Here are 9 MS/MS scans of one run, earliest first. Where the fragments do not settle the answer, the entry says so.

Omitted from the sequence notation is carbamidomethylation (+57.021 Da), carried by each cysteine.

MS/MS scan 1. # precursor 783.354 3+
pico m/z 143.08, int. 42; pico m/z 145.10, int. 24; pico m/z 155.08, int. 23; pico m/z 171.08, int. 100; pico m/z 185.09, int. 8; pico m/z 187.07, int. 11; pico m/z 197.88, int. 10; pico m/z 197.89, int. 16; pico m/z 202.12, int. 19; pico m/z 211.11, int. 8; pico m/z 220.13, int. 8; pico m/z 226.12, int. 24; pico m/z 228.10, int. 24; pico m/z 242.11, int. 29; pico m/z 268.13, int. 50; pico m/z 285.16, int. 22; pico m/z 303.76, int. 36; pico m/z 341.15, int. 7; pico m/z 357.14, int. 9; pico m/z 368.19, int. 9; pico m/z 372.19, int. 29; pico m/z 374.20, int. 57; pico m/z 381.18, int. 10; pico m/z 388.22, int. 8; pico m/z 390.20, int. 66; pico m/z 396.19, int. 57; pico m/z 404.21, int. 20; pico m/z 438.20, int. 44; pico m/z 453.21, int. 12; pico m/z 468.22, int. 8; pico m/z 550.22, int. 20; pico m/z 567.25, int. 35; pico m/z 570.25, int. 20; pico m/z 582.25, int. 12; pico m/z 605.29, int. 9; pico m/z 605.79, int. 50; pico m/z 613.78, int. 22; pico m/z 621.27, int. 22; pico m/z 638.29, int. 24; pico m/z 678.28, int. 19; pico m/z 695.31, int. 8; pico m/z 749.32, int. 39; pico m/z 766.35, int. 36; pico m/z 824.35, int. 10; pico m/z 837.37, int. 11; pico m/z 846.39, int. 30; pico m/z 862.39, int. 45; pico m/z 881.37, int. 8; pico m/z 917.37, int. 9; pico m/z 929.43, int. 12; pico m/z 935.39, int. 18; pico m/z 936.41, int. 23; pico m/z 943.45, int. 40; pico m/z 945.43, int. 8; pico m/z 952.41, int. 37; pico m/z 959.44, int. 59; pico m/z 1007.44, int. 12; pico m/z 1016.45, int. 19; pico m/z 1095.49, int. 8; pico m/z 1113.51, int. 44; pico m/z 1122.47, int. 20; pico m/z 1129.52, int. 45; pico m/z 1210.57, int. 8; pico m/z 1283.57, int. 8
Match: GEP[+15.9949]GPQGNAGAP[+15.9949]GPP[+15.9949]GP[+15.9949]P[+15.9949]GASGSP[+15.9949]GGK
Certainty: 0.50
Also possible: GEP[+15.9949]GPQGNAGAP[+15.9949]GP[+15.9949]P[+15.9949]GPP[+15.9949]GASGSP[+15.9949]GGK (0.15); GEP[+15.9949]GPQGNAGAP[+15.9949]GP[+15.9949]PGP[+15.9949]P[+15.9949]GASGSP[+15.9949]GGK (0.05)
Interpreted peaks under the best match:
b2 187.07
int(P[+15.9949]GG) 228.10
int(GAP[+15.9949]) 242.11
int(P[+15.9949]GP) 268.13
int(GP[+15.9949]P[+15.9949]G) 341.15
b4 357.14
y4 374.20
int(P[+15.9949]GPP[+15.9949]) 381.18
int(P[+15.9949]GPQ) 396.19
int(P[+15.9949]GPP[+15.9949]G) 438.20
int(P[+15.9949]GPQG) 453.21
int(PQGNA) 468.22
int(P[+15.9949]GPQGN) 567.25
b6 582.25
y7 605.29
y14++ 613.78
b7-H2O 621.27
b9 824.35
y10 846.39
b10 881.37
b11-NH3 935.39
b11 952.41
y11 959.44
y12 1016.45
b13 1122.47
y13 1129.52
y15 1283.57

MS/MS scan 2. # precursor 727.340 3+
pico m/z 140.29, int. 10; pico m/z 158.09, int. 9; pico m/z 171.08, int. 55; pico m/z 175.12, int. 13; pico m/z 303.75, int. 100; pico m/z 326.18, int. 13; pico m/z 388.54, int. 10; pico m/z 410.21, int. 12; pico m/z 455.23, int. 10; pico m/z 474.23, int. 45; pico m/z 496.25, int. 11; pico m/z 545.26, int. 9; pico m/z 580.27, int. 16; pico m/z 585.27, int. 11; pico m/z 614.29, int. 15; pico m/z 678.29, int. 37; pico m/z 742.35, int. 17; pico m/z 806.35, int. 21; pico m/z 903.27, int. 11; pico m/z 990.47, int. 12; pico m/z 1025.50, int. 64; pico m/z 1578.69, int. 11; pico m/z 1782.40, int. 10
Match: GPAGAP[+15.9949]GPP[+15.9949]GAAGTP[+15.9949]GLQGM[+15.9949]P[+15.9949]GER
Certainty: 0.15
Also possible: GP[+15.9949]AGAP[+15.9949]GPPGAAGTP[+15.9949]GLQGM[+15.9949]P[+15.9949]GER (0.10); GP[+15.9949]AGAPGPP[+15.9949]GAAGTP[+15.9949]GLQGM[+15.9949]P[+15.9949]GER (0.10)
Interpreted peaks under the best match:
y1-NH3 158.09
y1 175.12
int(PAGAP[+15.9949]) 410.21
y4 474.23
y10++ 545.26
y6-CH4SO 614.29
y6 678.29
y7-CH4SO 742.35
y7 806.35
b13 990.47
y10-CH4SO 1025.50

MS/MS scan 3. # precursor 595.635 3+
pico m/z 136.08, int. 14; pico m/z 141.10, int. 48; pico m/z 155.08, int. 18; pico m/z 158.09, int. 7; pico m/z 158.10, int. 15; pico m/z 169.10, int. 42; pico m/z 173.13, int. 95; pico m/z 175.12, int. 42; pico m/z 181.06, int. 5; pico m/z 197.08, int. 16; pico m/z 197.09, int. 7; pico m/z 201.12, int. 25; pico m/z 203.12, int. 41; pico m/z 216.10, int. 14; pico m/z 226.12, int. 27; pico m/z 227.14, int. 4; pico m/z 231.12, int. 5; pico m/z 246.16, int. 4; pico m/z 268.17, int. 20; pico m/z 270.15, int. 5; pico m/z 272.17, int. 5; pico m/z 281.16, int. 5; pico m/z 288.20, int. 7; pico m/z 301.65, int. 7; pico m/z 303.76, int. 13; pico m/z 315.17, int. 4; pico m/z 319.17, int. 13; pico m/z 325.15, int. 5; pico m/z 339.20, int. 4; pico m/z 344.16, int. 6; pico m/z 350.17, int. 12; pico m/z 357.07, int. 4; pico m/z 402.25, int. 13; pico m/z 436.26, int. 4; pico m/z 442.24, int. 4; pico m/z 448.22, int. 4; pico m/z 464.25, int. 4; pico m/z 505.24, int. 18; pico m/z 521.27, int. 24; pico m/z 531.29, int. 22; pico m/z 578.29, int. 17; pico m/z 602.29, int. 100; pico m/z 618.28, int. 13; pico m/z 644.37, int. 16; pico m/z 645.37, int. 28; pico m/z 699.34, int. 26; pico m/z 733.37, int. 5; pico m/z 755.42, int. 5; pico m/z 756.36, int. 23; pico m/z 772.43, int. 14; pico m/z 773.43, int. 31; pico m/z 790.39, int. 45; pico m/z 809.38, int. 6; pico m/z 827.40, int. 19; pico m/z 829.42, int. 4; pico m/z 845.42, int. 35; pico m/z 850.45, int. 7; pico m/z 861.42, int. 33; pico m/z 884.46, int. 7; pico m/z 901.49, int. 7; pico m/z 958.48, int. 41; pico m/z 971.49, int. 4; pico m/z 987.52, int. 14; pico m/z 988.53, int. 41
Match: GPP[+15.9949]GPVGPP[+15.9949]GLAGPPGESGR
Certainty: 0.70
Also possible: none found
Interpreted peaks:
b2 155.08
y1-NH3 158.09
y1 175.12
y4-NH3++ 216.10
int(AGP) 226.12
y6++ 301.65
y3 319.17
b4 325.15
int(LAGP) 339.20
y7++ 350.17
y4 448.22
int(PP[+15.9949]GPV) 464.25
y5 505.24
b6 521.27
b7 578.29
y6 602.29
y7 699.34
y8 756.36
y9-H2O 809.38
y9 827.40
b10 845.42
b11 958.48

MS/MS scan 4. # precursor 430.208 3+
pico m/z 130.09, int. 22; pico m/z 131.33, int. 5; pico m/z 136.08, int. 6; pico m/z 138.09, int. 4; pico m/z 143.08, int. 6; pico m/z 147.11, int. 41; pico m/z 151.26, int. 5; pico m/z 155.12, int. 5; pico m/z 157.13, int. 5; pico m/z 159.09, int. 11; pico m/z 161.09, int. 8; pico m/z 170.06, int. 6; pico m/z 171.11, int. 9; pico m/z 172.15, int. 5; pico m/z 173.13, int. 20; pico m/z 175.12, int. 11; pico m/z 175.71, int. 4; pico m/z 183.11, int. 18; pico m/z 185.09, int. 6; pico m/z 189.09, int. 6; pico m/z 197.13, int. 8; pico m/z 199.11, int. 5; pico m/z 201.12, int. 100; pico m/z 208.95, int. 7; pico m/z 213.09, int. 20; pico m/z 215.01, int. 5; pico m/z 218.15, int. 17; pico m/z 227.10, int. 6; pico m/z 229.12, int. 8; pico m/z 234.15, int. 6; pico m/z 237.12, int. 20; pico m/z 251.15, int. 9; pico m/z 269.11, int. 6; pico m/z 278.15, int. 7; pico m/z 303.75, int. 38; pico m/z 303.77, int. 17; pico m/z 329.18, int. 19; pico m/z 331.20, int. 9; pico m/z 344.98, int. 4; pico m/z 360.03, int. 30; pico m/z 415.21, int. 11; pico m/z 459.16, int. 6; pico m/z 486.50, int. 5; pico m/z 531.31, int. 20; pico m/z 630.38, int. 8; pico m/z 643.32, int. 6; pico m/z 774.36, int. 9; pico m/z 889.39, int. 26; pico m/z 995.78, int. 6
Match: ISTPDMDLHMK via the M+1 peak
Certainty: 0.99
Also possible: none found
Interpreted peaks:
y1-NH3 130.09
y1 147.11
int(ST-CO) 161.09
int(TP-CO) 171.11
a2 173.13
b2-H2O 183.11
int(PD-CO) 185.09
int(ST) 189.09
int(TP) 199.11
b2 201.12
int(PD) 213.09
int(DL) 229.12
int(LH) 251.15
int(HM) 269.11
y2 278.15
y3 415.21
int(PDMD) 459.16
y5 643.32
y6 774.36
y7 889.39

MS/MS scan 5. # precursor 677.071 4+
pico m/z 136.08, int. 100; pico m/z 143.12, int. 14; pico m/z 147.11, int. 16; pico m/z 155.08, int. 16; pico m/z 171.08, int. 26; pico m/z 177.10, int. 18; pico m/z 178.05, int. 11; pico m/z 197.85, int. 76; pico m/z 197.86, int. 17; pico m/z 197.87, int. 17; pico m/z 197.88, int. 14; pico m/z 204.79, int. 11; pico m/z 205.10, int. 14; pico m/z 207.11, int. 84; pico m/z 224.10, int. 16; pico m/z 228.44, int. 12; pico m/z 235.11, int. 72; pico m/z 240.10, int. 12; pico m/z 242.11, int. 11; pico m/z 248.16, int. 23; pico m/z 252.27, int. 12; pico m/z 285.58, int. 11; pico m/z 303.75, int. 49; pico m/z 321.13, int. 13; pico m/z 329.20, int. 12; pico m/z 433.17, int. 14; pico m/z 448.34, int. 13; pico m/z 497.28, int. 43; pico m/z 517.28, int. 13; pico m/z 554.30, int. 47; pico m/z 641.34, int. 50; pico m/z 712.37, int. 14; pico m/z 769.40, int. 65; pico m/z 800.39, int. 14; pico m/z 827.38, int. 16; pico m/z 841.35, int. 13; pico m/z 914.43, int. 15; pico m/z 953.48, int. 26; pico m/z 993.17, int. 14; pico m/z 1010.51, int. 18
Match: GFSGLQGPP[+15.9949]GPP[+15.9949]GSP[+15.9949]GEQGPSGASGPAGPR
Certainty: 0.30
Also possible: none found
Interpreted peaks:
a2 177.10
b2 205.10
int(GPS-H2O) 224.10
int(GPS) 242.11
y3 329.20
y5 497.28
y6 554.30
y7 641.34
y8 712.37
y9 769.40
b10 914.43
y11 953.48
y12 1010.51

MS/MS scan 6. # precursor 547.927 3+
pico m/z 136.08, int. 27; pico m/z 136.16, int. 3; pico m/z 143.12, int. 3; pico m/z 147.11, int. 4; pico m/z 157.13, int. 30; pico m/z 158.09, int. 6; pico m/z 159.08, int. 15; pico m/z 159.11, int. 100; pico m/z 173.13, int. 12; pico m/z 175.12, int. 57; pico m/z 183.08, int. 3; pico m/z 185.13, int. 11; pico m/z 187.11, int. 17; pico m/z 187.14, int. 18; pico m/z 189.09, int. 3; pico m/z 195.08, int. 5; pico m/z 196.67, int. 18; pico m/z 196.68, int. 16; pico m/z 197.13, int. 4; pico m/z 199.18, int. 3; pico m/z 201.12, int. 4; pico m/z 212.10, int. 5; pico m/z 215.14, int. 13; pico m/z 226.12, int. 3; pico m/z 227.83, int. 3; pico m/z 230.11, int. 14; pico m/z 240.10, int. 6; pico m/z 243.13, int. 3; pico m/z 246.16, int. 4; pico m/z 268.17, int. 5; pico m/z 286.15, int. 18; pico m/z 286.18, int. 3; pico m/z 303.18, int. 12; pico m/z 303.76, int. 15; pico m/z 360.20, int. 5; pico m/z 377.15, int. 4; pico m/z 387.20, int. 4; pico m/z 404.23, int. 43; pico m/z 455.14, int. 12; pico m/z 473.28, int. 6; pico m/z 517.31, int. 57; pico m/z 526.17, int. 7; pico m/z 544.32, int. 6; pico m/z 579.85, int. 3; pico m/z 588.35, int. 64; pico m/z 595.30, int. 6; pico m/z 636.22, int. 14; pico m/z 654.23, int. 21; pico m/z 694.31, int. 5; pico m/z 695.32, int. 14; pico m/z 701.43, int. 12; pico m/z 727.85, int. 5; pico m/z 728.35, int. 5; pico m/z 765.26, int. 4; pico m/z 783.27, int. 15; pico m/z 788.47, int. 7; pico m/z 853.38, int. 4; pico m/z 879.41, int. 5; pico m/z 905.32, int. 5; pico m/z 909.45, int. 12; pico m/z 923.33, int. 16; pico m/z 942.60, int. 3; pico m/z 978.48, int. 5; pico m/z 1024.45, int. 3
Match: SVEDAQEASLALTQR with an aluminium ion in place of three protons (+23.958 Da); the site is not settled
Certainty: 0.90
Also possible: none found
Interpreted peaks:
int(LA-CO) 157.13
y1-NH3 158.09
int(AS) 159.08
a2 159.11
int(SL-CO) 173.13
y1 175.12
int(LA) 185.13
b2 187.11
int(LT-CO) 187.14
int(LT-H2O) 197.13
int(SL) 201.12
int(TQ-H2O) 212.10
int(LT) 215.14
int(TQ) 230.11
int(ALT-H2O) 268.17
y2-NH3 286.15
int(ALT) 286.18
y2 303.18
y3-NH3 387.20
y3 404.23
b4 455.14
y4 517.31
b5 526.17
y5 588.35
b6-H2O 636.22
b6 654.23
y6 701.43
b7-H2O 765.26
b7 783.27
y7 788.47
b9-H2O 923.33

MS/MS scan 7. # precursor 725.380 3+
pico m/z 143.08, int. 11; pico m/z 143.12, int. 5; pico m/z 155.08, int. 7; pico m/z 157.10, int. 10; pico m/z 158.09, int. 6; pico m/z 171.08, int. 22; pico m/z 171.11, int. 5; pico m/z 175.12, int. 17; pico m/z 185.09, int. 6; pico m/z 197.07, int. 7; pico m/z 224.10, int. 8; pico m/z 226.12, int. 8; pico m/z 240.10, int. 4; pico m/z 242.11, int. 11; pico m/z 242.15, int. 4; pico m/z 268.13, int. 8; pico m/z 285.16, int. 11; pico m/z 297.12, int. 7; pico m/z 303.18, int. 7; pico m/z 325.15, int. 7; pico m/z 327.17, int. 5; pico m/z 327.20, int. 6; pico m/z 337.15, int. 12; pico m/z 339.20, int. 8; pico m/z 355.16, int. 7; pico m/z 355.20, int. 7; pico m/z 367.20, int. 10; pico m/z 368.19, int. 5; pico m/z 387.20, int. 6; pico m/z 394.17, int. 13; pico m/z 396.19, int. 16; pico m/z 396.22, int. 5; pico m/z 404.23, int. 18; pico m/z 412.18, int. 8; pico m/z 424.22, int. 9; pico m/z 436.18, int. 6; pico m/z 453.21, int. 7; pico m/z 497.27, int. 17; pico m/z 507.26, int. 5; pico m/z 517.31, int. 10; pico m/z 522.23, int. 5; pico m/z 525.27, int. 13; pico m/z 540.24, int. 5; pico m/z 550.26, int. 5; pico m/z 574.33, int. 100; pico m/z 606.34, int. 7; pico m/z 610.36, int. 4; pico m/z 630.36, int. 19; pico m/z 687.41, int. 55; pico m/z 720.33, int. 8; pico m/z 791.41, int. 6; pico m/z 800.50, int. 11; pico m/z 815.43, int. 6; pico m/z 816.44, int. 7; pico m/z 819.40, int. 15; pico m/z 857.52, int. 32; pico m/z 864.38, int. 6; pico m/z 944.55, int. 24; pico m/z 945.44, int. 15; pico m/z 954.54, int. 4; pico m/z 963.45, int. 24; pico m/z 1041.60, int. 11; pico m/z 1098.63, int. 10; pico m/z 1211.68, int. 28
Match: GSP[+15.9949]GPQGPP[+15.9949]GVP[+15.9949]GPSGLIGITGAR
Certainty: 0.60
Also possible: none found
Interpreted peaks:
int(P[+15.9949]G-CO) 143.08
int(GL-CO) 143.12
int(GP) 155.08
int(GV) 157.10
y1-NH3 158.09
int(P[+15.9949]G) 171.08
int(GL) 171.11
y1 175.12
int(PS) 185.09
int(GPS-H2O) 224.10
int(PQ) 226.12
b3-H2O 240.10
int(GPS) 242.11
int(P[+15.9949]GP) 268.13
b4-H2O 297.12
y3 303.18
int(GPP[+15.9949]G) 325.15
int(GVP[+15.9949]G) 327.17
int(SP[+15.9949]GP) 355.16
int(PSGL) 355.20
int(PP[+15.9949]GV) 367.20
y4-NH3 387.20
b5-H2O 394.17
int(P[+15.9949]GPQ) 396.19
y4 404.23
b5 412.18
int(P[+15.9949]GPQG) 453.21
y5 517.31
b6-H2O 522.23
int(P[+15.9949]GPSGL) 525.27
b6 540.24
int(P[+15.9949]GPQGP) 550.26
y6 574.33
y13++ 606.34
y7 687.41
y8 800.50
y9 857.52
b10 864.38
y10 944.55
b11-H2O 945.44
b11 963.45
y11 1041.60
y12 1098.63
y13 1211.68

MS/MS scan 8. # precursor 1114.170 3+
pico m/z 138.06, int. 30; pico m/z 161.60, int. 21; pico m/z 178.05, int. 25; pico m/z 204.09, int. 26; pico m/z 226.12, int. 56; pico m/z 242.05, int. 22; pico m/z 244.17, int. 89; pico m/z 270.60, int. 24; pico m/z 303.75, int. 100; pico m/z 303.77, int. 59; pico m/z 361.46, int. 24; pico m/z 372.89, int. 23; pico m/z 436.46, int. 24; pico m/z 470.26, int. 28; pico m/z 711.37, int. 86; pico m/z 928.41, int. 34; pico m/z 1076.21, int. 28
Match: AQDGLAGEEESIEEGEPQLTAAGEGCPGSPEPK via the M+1 peak
Certainty: 0.60
Also possible: none found
Interpreted peaks:
y2 244.17
y4 470.26
y7 711.37
y9 928.41

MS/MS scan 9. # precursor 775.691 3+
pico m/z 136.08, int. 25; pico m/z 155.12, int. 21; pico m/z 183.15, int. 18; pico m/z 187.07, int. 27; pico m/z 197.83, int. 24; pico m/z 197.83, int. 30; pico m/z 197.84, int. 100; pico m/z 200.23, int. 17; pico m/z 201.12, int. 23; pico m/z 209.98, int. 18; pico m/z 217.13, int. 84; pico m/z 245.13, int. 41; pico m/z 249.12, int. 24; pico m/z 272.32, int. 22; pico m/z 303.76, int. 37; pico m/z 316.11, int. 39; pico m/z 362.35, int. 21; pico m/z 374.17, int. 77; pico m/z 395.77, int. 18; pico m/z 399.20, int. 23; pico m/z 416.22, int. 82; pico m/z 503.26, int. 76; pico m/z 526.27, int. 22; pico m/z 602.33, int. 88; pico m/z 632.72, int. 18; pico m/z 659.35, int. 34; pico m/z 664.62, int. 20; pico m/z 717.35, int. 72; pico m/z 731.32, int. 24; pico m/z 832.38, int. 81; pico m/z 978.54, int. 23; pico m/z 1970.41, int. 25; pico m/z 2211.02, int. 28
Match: ADEFSIPFEVEEVDDVSPGSR via the M+1 peak
Certainty: 0.90
Also possible: none found
Interpreted peaks:
b2 187.07
int(SI) 201.12
int(PF-CO) 217.13
int(PF) 245.13
b3 316.11
int(PFE) 374.17
y4-NH3 399.20
y4 416.22
y5 503.26
y6 602.33
y7 717.35
int(PFEVEE) 731.32
y8 832.38

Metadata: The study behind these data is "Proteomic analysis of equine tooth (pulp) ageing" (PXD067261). Organism of origin: Equus caballus. Label-free proteomics of horse cheek tooth dental pulp to characterise protein changes with ageing and dental disease. Teeth came from mature adult, old healthy and diseased (apical infection) horses, with old healthy teeth as age-matched controls for disease. Digestion enzyme: trypsin. Instrument | Q Exactive HF.